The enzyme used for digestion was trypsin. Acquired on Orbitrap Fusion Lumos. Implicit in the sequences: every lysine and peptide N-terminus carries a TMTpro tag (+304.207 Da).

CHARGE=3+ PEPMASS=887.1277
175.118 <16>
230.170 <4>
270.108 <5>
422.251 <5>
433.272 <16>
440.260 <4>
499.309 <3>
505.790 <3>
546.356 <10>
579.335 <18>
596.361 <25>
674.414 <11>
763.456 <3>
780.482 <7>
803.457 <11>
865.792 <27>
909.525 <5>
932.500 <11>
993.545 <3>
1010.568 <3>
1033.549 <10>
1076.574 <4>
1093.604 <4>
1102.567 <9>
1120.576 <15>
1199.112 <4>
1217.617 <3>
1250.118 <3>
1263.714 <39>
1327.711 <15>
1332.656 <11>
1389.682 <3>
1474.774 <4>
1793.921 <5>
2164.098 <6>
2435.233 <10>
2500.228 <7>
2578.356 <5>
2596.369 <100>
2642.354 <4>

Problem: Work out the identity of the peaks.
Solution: 175.118 -> y1; 499.309 -> y4; 596.361 -> y5; 780.482 -> y7; 909.525 -> y8; 1010.568 -> y9; 505.790 -> y9²⁺; 1327.711 -> y12; 433.272 -> b1; 546.356 -> b2; 674.414 -> b3; 803.457 -> b4; 932.500 -> b5; 1033.549 -> b6; 1120.576 -> b7; 1332.656 -> b9; 1389.682 -> b10; 579.335 -> y5-NH3; 763.456 -> y7-NH3; 993.545 -> y9-NH3; 1093.604 -> y10-CH4SO; 1263.714 -> y12-CH4SO; 1102.567 -> b7-H2O; 865.792 -> precursor-CH4SO³⁺; 270.108 -> internal PDG; 422.251 -> internal PPAR

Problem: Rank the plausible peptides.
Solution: QLQEETSPDGIM(+15.99)TEALPPARR
Estimated confidence: 99%